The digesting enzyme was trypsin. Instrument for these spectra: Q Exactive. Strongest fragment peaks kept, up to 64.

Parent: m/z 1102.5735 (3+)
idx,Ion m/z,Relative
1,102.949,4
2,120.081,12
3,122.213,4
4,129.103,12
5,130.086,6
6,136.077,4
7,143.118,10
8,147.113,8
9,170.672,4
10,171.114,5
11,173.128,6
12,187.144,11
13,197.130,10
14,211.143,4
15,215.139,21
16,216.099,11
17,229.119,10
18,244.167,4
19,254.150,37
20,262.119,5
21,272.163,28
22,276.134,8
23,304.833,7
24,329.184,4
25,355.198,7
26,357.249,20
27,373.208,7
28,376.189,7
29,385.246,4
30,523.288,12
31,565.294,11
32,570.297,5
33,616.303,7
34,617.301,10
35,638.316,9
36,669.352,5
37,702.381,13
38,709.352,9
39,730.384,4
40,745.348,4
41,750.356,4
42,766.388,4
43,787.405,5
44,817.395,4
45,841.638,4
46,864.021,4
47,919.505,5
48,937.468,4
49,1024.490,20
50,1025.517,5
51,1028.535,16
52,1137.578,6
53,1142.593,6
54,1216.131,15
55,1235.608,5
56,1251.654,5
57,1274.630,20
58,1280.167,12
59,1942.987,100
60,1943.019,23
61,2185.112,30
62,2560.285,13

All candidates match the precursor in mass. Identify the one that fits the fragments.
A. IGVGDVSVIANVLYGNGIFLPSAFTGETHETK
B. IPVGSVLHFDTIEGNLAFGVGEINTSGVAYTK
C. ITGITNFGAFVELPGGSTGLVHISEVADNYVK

Choice C, ITGITNFGAFVELPGGSTGLVHISEVADNYVK. Compare the matched b and y ions: 3 for A, 2 for B and 18 for C.

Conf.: secure
Assignments:
  120.08 imm(F)
  129.10 y1-H2O
  130.09 y1-NH3
  136.08 imm(Y)
  143.12 GI-CO internal
  147.11 y1
  171.11 GI internal
  187.14 a2
  197.13 b2-H2O
  211.14 LP internal
  215.14 b2
  216.10 TN internal
  229.12 VE internal
  244.17 a3
  254.15 b3-H2O
  262.12 NF internal
  272.16 b3
  276.13 FGA internal
  329.18 ITN internal
  357.25 a4
  373.21 TGIT internal
  376.19 FVE internal
  385.25 b4
  523.29 y4
  638.32 y5
  709.35 y6
  730.38 b7-NH3
  787.41 b8-NH3
  937.47 y8
  1024.49 y9
  1028.54 y20²⁺
  1137.58 y10
  1142.59 y22²⁺
  1216.13 y23²⁺
  1251.65 y24²⁺
  1274.63 y11
  1280.17 y25²⁺
  1942.99 y19
  2185.11 y21